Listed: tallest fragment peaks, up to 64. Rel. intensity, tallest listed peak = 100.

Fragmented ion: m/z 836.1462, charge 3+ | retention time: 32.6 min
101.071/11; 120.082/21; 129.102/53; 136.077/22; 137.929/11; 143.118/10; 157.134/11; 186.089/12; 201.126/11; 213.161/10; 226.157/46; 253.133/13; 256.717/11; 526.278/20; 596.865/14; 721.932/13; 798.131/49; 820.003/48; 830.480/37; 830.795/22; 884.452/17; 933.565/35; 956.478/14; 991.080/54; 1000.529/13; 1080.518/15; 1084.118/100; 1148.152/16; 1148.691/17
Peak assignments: {"1084.12": "y19²⁺", "991.08": "y18²⁺", "798.13": "y21³⁺", "820.00": "y15²⁺", "226.16": "int PK", "830.48": "p-NH3³⁺", "933.57": "y17²⁺", "526.28": "b5", "884.45": "b16²⁺", "1148.15": "y20²⁺", "596.87": "y11²⁺", "721.93": "y13²⁺"}
Putative peptide: GGPKWDNLPVHLRPEAGALLPLR
Certainty: probable
PTMs: none; Elemental formula: C115H184N34O29; Monoisotopic mass: 2505.3968 Da; Share of listed intensity explained: 62%; Bond coverage: 9 of 22; Precursor neutral mass: 2505.417 Da; Peptide ends: one end was not made by the enzyme

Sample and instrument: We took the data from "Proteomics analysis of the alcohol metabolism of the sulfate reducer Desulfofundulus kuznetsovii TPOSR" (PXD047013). In terms of species, the sample is from Desulfofundulus sp. TPOSR. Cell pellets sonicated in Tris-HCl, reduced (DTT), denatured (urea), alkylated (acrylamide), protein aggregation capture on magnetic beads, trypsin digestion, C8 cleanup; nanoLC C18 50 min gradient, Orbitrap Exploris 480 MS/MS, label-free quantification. Conditions of this sample: strain: TPOSR (DSM 110707); genome: GCF_011393055.1; material: cells; treatment: methanol (20 mM) as electron donor; time: mid-exponential phase. Protein digestion was performed with trypsin. These are HCD spectra acquired on Orbitrap Exploris 480.